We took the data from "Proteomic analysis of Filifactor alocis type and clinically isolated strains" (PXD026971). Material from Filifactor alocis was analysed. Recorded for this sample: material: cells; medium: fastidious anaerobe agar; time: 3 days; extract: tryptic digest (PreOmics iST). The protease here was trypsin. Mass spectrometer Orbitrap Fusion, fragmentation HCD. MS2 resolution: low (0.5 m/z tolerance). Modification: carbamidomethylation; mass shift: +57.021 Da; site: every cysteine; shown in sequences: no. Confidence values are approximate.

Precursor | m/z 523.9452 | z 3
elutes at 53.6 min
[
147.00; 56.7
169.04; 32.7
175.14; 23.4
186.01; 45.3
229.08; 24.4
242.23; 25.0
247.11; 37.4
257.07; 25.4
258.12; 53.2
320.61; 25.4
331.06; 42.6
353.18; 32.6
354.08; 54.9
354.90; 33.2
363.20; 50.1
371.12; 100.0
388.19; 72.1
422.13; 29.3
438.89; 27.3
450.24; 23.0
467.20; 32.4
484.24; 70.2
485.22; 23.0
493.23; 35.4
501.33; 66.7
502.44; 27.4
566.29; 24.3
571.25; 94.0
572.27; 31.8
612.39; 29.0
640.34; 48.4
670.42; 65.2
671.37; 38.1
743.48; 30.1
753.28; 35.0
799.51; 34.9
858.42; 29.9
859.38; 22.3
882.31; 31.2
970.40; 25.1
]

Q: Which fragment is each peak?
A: 147.00 (y1), 169.04 (b2-NH3), 186.01 (b2), 257.07 (y2-H2O), 354.08 (b4-NH3), 371.12 (b4), 388.19 (y3), 467.20 (b5-NH3), 484.24 (b5), 485.22 (b5 13C), 501.33 (y4), 502.44 (y4 13C), 566.29 (b6-NH3), 612.39 (y5-NH3), 743.48 (y6), 858.42 (y7), 970.40 (y8-NH3)

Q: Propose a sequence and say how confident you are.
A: ANQGLVEDNQLIQK
Conf.: very strong
Runners-up: none close

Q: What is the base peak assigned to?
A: m/z 371.12, ion b4, the first 4 residues (ANQG), charge 1+.

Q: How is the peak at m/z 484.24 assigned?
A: The ion observed at m/z 484.24 is b5. It represents the first 5 residues (ANQGL), charge 1+.

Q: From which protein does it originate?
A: PRC-barrel domain-containing protein (HMPREF0389_00412, D6GS56), residues 334 to 347.

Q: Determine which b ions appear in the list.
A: b2, b4 and b5.